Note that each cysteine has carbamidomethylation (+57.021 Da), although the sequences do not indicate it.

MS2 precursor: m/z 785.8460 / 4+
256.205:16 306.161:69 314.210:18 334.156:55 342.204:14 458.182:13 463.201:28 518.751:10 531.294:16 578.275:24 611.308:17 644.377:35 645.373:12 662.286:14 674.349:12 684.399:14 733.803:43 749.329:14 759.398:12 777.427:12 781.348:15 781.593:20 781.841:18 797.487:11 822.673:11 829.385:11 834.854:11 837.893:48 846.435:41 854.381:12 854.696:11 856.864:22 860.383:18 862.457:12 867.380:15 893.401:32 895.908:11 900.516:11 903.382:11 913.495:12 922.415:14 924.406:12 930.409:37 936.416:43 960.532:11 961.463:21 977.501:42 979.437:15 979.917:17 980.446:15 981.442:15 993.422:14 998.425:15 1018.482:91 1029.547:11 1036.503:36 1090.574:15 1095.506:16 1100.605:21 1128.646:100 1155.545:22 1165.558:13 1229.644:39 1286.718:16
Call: FWEVISDEHGIDPTGTYHGDSDLQLDR and a calcium ion in place of two protons (+37.947 Da), position not fixed by the fragments
Estimated confidence: 90%
Next best: none close
From protein: Tubulin beta chain (TUBB, P07437)
Organism: Homo sapiens
Peak annotations: [(531.294, "y4"), (644.377, "y5"), (759.398, "y6"), (846.435, "y7"), (961.463, "y8"), (1018.482, "y9"), (1155.545, "y10"), (578.275, "y10^2"), (837.893, "y15^2"), (980.446, "y18^2"), (822.673, "y22^3"), (860.383, "y23^3"), (893.401, "y24^3"), (936.416, "y25^3"), (998.425, "y26^3"), (334.156, "b2"), (463.201, "b3"), (733.803, "b12^2"), (993.422, "b17^2"), (829.385, "y15-17^2"), (306.161, "a2"), (781.348, "parent-18^4"), (781.593, "parent-17^4"), (342.204, "int EVI"), (781.841, "parent-17^4 isotope")]

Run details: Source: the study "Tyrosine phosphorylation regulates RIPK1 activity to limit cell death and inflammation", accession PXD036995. The specimen is from Homo sapiens. Conditions of this sample: strain: HEK293T; material: cells; genotype: overexpression of Flag-tagged human RIPK1; treatment: anti-Flag pull-down of Flag-RIPK1; extract: anti-Flag immunoprecipitate, in-gel tryptic digest. Protease for the digest: trypsin. MS/MS on Orbitrap Fusion, fragmentation by HCD.